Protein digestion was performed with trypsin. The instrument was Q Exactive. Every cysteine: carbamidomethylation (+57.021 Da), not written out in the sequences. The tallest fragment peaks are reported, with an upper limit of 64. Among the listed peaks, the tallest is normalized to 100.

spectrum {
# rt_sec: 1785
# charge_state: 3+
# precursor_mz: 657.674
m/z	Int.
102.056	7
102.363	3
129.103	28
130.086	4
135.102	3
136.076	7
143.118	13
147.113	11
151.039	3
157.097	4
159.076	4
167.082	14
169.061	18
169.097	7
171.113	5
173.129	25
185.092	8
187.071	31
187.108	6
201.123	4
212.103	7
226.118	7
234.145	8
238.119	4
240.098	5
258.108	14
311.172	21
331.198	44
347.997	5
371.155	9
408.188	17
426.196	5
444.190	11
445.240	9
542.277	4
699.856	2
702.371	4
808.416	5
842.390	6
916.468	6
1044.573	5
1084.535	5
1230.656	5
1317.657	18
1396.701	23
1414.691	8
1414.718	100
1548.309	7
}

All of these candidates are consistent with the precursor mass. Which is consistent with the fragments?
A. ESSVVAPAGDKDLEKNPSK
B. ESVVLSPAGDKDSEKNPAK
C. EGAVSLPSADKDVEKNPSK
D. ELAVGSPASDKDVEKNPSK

Choice C, EGAVSLPSADKDVEKNPSK. Totals of matched b and y ions: 7 for A, 3 for B, 11 for C and 9 for D.

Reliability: confident, 99%
Ions assigned: 1414.718 y13, 331.198 y3, 187.071 b2, 129.103 y1-H2O, 173.129 internal SL-CO, 1396.701 y13-H2O, 1317.657 y12, 169.061 b2-H2O, 258.108 b3, 167.082 internal PS-H2O, 143.118 internal AV-CO, 147.113 y1, 371.155 internal PSAD, 445.240 y4, 185.092 internal PS, 234.145 y2, 212.103 internal NP, 102.056 a1, 169.097 internal VS-H2O, 187.108 internal VS, 916.468 y8, 426.196 b5-H2O, 1044.573 y9, 171.113 internal AV, 240.098 b3-H2O, 702.371 y6, 157.097 y3-H2O^2, 159.076 a2, 201.123 internal SL, 130.086 y1-NH3